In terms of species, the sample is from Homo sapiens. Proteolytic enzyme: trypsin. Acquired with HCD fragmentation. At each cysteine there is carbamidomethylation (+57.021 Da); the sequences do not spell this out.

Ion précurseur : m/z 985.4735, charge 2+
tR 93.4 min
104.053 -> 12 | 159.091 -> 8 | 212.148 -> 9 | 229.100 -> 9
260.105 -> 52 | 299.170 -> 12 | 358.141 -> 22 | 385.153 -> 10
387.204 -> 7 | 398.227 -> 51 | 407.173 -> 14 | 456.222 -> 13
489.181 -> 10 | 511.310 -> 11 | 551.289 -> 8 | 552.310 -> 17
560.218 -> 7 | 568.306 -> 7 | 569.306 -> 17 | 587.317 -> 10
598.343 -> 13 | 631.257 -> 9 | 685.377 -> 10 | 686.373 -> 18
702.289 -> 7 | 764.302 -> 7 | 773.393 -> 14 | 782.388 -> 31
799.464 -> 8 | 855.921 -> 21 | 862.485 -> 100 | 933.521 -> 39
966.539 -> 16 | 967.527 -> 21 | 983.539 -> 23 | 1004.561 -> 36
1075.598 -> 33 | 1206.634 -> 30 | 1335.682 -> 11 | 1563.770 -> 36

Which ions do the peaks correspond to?
552.31 y(6), 862.49 y(9), 933.52 y(10), 1004.56 y(11), 1075.60 y(12), 1206.63 y(13), 1335.68 y(14), 1563.77 y(16), 782.39 y(16)++, 855.92 y(17)++, 260.11 b(2), 407.17 b(3), 764.30 b(6), 229.10 internal-PM, 358.14 internal-PME, 489.18 internal-PMEM, 560.22 internal-PMEMA, 631.26 internal-PMEMAA, 104.05 imm(M)

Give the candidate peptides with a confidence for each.
MQFPMEMAAAPGRPGPPGK
Posterior probability: 0.99

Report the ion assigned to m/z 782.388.
Peak at m/z 782.388, assigned y(16)++: the last 16 residues (PMEMAAAPGRPGPPGK), charge 2+.

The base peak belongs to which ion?
Peak at m/z 862.485, assigned y(9): the last 9 residues (PGRPGPPGK), charge 1+.

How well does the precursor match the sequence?
The error is -2.4 ppm relative to the theoretical m/z of 985.4759.